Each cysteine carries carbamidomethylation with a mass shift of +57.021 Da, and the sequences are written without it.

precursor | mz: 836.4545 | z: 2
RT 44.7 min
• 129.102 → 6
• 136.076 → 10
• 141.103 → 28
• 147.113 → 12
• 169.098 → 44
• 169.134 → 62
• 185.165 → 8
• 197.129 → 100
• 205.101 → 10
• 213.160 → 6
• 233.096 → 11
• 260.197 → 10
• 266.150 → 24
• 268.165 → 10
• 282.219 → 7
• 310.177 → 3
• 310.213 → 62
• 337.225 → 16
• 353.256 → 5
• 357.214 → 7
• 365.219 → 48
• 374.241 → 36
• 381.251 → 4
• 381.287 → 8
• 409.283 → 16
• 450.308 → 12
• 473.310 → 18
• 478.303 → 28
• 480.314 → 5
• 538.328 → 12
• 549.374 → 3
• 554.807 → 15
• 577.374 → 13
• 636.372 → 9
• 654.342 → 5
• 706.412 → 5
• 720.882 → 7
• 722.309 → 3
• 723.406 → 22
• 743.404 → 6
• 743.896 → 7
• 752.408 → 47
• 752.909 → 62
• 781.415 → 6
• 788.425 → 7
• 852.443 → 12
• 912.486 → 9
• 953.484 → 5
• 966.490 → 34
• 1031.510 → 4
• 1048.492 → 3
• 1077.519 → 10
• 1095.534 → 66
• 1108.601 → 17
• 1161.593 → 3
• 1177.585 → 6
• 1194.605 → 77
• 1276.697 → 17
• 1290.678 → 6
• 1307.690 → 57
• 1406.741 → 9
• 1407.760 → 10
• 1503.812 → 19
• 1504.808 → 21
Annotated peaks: {"y1 +K": 147.113, "y2 +L": 260.197, "y3 +N": 374.241, "y4 +V": 473.310, "y5 +Y": 636.372, "y6 +S": 723.406, "y7 +E": 852.443, "y8 +N": 966.490, "y9 +E": 1095.534, "y10 +V": 1194.605, "y11 +I": 1307.690, "y11²⁺": 654.342, "y13 +PV": 1503.812, "y13²⁺": 752.408, "b2 +PA": 169.098, "b3 +P": 266.150, "b4 +V": 365.219, "b5 +I": 478.303, "b6 +V": 577.374, "b7 +E": 706.412, "y1-H2O": 129.102, "y3-NH3": 357.214, "y9-H2O": 1077.519, "y10-NH3": 1177.585, "y13-H2O²⁺": 743.404, "y13-NH3²⁺": 743.896, "a2": 141.103, "a4": 337.225, "a5": 450.308, "a6": 549.374, "PV-CO internal": 169.134, "VI-CO internal": 185.165, "PV internal": 197.129, "VI internal": 213.160, "APV internal": 268.165, "PVI internal": 310.213, "APVI internal": 381.251, "PVIV internal": 409.283, "PVIVE internal": 538.328, "imm Y": 136.076, "y13²⁺ isotope": 752.909, "y13 isotope": 1504.808}
Proposed peptide: PAPVIVENESYVNLK - 0.99
Modifications: none | Calculated mass: 1670.8879 Da | Bonds covered: 13 of 14 | Protein's organism: Homo sapiens | Neutral mass: 1670.894 Da | Order not fixed by the main ion series: P1-A2

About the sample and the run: The sample comes from Homo sapiens. Tandem mass spectra were obtained by HCD.